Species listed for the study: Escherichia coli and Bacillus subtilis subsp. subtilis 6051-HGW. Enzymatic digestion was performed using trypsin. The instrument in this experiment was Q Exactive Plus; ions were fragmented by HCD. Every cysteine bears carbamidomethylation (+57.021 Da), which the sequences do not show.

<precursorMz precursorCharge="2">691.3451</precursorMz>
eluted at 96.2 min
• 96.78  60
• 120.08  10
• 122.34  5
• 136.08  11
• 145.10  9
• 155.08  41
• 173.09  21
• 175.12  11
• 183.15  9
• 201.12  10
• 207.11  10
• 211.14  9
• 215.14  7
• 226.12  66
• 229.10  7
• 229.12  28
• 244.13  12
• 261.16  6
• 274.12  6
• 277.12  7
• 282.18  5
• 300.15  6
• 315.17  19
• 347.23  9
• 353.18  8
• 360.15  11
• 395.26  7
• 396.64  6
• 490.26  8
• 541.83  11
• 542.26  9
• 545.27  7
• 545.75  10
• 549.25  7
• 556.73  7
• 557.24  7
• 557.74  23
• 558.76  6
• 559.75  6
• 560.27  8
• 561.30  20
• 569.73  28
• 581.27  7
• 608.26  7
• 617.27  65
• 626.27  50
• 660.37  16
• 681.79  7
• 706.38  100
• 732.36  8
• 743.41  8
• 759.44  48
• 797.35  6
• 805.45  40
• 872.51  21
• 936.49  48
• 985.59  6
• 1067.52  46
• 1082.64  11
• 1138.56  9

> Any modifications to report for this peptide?
No modifications to list.

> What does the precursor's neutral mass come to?
1380.676 Da, obtained as 2 × (m/z − 1.00728).

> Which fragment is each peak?
347.23 (y3+ +SIK), 706.38 (y6+ +PFD), 805.45 (y7+ +V), 936.49 (y8+ +M), 1067.52 (y9+ +M), 1138.56 (y10+ +A), 173.09 (b2+ +AT), 244.13 (b3+ +A), 315.17 (b4+ +A), 155.08 (b2-H2O+), 226.12 (b3-H2O+), 145.10 (a2+), 274.12 (internal AAM), 360.15 (internal PFD), 560.27 (internal PFDSI), 120.08 (imm F)

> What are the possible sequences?
ATAAMMVPFDSIK
Chance of being right: 99%

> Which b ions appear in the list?
b2, b3 and b4.

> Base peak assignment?
At m/z 706.38 the ion is y6+, which denotes the last 6 residues (PFDSIK), charge 1+.

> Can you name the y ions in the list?
y3, y6, y7, y8, y9 and y10.

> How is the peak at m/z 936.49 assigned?
Peak m/z 936.49 -> y8+: the last 8 residues (MVPFDSIK), charge 1+.